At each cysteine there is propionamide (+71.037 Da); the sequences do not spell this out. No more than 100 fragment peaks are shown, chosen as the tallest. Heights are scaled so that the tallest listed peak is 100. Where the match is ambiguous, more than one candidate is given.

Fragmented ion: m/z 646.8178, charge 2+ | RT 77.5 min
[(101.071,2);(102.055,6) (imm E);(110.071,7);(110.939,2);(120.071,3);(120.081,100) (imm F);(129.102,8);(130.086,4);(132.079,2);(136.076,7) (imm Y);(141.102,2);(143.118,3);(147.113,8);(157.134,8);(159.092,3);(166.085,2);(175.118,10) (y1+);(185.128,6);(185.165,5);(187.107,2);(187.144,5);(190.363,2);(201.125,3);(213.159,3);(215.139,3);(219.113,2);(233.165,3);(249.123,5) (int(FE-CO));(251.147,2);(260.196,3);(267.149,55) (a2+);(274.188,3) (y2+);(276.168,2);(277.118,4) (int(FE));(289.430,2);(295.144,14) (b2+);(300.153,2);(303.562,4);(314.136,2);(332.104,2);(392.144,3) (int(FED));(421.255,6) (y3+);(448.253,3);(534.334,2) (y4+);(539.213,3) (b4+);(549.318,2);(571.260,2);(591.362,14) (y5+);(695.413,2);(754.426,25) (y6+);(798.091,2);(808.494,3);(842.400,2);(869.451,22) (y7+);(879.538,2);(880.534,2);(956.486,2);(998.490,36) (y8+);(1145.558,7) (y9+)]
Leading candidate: FFEDYGLFVR
Certainty: almost certain
Could also be: none in contention
Mods: none; Formula: C64H85N13O16; Theoretical neutral mass: 1291.6237 Da; Error: -2.1 ppm; Matched intensity: 72%; Backbone bonds with an ion: 9 of 9; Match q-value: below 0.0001; From protein: Heat shock protein 75 kDa, mitochondrial (TRAP1, Q2TBI4); Protein's organism: Bos taurus; Precursor neutral mass: 1291.621 Da; Residues whose order the peaks leave open: none
Probable co-eluting peptide: LADVDRDGLLDDEEFALANHLIK [z=4] - y1+ 147.113, b2+ 185.128, y2+ 260.196, b3+ 300.153, y6+ 695.413, b8+ 842.400, y8+ 879.538

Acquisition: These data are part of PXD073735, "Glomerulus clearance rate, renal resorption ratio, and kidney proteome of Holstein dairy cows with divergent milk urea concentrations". This one is from Bos taurus. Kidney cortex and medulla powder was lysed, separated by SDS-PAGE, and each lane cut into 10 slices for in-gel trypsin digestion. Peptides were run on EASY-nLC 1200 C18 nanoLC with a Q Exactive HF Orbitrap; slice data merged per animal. Conditions of this sample: strain: German Holstein; material: kidney cortex and medulla; medium: total mixed ration, 15% crude protein. Enzyme used for proteolysis: trypsin. MS instrument: Q Exactive HF.